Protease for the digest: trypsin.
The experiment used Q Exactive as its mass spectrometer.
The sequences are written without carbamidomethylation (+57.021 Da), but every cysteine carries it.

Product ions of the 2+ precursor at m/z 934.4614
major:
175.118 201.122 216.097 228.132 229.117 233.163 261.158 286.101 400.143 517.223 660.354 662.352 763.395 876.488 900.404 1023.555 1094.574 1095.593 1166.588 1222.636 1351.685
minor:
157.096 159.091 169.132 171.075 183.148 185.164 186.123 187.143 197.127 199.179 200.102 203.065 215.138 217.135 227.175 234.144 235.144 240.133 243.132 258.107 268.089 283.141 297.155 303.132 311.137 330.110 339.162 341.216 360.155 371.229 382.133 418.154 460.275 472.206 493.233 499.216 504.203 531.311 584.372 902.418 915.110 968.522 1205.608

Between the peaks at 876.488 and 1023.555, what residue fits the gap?
Gap 147.067: phenylalanine (F), residue mass 147.068.

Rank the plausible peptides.
1. DSTNVEQAFITMAAEIK (0.99)

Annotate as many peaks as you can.
mz,ion
203.065,b2+
286.101,b3-H2O+
371.229,y3-H2O+
400.143,b4-H2O+
418.154,b4+
460.275,y4+
499.216,b5-H2O+
517.223,b5+
531.311,y5+
662.352,y6+
763.395,y7+
876.488,y8+
1023.555,y9+
1205.608,y11-NH3+
1222.636,y11+
1351.685,y12+

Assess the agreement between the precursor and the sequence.
The deviation from the calculated m/z of 934.4589 is +2.6 ppm.

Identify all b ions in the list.
b2, b4 and b5.

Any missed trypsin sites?
No, none.